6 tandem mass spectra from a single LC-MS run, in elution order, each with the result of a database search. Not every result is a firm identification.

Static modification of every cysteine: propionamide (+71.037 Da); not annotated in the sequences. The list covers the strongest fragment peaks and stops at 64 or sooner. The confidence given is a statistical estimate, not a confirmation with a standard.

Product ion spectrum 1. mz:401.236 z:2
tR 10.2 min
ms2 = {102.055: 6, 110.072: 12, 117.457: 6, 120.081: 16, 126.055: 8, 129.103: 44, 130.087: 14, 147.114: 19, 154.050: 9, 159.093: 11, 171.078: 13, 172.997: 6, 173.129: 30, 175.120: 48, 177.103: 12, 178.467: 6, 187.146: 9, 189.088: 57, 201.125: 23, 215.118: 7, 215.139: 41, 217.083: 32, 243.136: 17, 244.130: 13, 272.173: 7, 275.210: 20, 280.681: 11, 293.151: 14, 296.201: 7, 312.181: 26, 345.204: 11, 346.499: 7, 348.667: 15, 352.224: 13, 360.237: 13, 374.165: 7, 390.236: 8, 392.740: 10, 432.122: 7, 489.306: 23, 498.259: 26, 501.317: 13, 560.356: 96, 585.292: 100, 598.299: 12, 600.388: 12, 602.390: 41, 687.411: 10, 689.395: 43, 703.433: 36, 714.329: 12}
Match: none found

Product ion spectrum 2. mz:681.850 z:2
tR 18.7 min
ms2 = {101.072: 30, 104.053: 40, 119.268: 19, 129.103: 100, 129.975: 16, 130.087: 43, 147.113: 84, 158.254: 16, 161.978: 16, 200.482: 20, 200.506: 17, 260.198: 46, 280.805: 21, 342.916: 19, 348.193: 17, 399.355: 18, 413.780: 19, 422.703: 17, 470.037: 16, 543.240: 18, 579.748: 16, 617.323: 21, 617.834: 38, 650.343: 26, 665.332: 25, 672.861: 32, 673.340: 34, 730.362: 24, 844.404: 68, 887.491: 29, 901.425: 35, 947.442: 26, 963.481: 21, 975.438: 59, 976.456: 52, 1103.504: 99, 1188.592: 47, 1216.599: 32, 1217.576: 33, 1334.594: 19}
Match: no peptide assigned

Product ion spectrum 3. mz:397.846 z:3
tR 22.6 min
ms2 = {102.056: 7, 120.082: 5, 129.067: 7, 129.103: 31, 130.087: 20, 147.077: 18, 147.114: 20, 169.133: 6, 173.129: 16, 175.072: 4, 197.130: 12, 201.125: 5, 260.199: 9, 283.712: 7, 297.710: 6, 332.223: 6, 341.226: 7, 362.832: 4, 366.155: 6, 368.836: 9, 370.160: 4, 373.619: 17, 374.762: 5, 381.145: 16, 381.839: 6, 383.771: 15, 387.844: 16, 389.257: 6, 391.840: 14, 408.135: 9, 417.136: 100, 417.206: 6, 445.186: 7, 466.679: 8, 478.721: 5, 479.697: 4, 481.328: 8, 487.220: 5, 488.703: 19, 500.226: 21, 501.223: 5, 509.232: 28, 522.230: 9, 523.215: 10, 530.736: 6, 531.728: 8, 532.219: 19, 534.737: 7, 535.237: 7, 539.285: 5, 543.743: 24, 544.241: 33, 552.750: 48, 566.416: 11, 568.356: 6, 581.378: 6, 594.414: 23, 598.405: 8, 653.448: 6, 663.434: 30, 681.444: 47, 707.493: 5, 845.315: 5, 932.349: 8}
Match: unknown

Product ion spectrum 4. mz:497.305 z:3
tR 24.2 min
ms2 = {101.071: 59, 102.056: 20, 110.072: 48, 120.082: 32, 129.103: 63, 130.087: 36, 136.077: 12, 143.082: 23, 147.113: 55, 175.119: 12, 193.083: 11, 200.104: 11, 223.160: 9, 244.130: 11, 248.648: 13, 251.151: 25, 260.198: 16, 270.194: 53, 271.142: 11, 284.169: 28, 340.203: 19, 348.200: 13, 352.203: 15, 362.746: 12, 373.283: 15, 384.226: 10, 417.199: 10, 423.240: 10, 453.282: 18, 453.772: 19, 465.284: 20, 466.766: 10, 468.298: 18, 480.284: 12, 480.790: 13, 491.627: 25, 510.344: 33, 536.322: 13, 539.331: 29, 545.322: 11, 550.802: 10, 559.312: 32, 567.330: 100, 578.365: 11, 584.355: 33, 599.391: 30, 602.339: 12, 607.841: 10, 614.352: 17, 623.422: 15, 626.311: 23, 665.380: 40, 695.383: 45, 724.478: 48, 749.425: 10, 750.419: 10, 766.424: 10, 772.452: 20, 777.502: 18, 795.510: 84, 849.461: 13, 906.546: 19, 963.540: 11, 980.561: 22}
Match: unidentified

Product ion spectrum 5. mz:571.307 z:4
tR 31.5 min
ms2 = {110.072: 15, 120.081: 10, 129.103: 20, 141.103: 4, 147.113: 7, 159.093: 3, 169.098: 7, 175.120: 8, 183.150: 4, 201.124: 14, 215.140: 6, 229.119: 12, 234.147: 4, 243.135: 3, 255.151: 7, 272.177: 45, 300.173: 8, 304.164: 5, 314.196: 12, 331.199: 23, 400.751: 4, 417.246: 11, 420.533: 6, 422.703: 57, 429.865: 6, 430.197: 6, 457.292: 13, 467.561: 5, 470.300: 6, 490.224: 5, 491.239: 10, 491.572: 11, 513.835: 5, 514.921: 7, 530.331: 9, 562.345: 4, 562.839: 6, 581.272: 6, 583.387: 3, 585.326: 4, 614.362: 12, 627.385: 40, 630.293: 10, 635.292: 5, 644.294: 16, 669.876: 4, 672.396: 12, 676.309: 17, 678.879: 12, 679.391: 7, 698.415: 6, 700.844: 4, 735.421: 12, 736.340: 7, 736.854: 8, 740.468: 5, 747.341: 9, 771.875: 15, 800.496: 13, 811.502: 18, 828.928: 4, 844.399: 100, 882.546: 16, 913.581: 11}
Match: none found

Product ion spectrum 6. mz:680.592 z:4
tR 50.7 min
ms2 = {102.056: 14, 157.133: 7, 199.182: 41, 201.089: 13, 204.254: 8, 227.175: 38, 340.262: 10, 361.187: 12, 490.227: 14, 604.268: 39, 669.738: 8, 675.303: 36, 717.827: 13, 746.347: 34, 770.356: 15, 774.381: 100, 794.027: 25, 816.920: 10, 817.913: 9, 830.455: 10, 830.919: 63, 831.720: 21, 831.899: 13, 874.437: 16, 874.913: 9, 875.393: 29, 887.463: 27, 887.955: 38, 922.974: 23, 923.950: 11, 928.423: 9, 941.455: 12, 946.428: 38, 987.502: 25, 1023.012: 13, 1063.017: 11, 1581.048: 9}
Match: no peptide assigned

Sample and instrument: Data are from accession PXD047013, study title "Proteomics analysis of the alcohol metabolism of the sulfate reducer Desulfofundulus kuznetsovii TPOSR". The analysed material came from Desulfofundulus sp. TPOSR. Sample conditions: strain: TPOSR (DSM 110707); genome: GCF_011393055.1; material: cells; treatment: lactate (20 mM) as electron donor; time: mid-exponential phase. Peptides were generated by digestion with trypsin. Mass spectrometer Orbitrap Exploris 480, fragmentation HCD.